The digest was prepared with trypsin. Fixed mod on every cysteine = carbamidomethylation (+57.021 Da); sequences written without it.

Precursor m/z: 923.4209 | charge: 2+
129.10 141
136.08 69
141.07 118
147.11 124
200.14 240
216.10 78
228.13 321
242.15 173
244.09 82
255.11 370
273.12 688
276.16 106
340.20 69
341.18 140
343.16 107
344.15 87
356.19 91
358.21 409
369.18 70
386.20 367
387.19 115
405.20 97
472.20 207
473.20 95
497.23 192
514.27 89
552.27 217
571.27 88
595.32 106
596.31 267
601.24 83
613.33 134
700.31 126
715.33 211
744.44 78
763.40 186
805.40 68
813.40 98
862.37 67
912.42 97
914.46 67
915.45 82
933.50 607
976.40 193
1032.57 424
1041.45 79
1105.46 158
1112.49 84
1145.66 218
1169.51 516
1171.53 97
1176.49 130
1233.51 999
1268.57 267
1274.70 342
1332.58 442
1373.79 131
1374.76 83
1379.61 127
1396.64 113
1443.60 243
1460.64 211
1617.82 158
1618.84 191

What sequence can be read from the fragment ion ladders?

The precursor is at m/z 923.4209, its charge is 2+, and its neutral mass is 1844.827 Da.

The y series is read from the C-terminus and starts from water plus a proton (19.018):
y1 147.11: +128.09 = K
y2 276.16: +129.05 = E
y3 405.20: +129.04 = E
y4 552.27: +147.07 = F
y5 715.33: +163.06 = Y
y6 862.37: +147.04 = M(+15.99)
y7 976.40: +114.03 = N
y8 1105.46: +129.06 = E
y9 1176.49: +71.03 = A
y10 1233.51: +57.02 = G
y11 1332.58: +99.07 = V
y12 1460.64: +128.06 = Q
Going from the last y ion to the whole peptide (MH+): 385.19 = a gap that this step does not resolve

Stepping through the b ions from the N-terminus, beginning from a proton (1.007):
b ion 273.12: +272.11 = a gap that this step does not resolve
b ion 386.20: +113.08 = L/I
b ion 514.27: +128.07 = Q
b ion 613.33: +99.06 = V

That gives <gap 272.11>LQVGAENM(ox)YFEEK; these steps do not settle the rest. L = Leu or Ile.

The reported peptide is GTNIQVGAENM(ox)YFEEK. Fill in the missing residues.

272.11 = GTN (calculated 272.112)
Calculated mass 1844.825 Da; observed 1844.827 Da.

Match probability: 99%
Annotation: y1 at 147.11, y2 at 276.16, y3 at 405.20, y4 at 552.27, y5 at 715.33, y6 at 862.37, y7 at 976.40, y8 at 1105.46, y9 at 1176.49, y10 at 1233.51, y11 at 1332.58, y12 at 1460.64, b3 at 273.12, b4 at 386.20, b5 at 514.27, b6 at 613.33, y1-H2O at 129.10, y3-H2O at 387.19, y8-CH4SO at 1041.45, y9-CH4SO at 1112.49, y10-CH4SO at 1169.51, y11-CH4SO at 1268.57, y12-CH4SO at 1396.64, y12-NH3 at 1443.60, b2-H2O at 141.07, b3-H2O at 255.11, b4-NH3 at 369.18, b5-NH3 at 497.23, b6-H2O at 595.32, b6-NH3 at 596.31, a4 at 358.21, internal NI-CO at 200.14, internal TN at 216.10, internal NI at 228.13, internal IQ at 242.15, internal EN at 244.09, internal NIQ at 356.19, imm Y at 136.08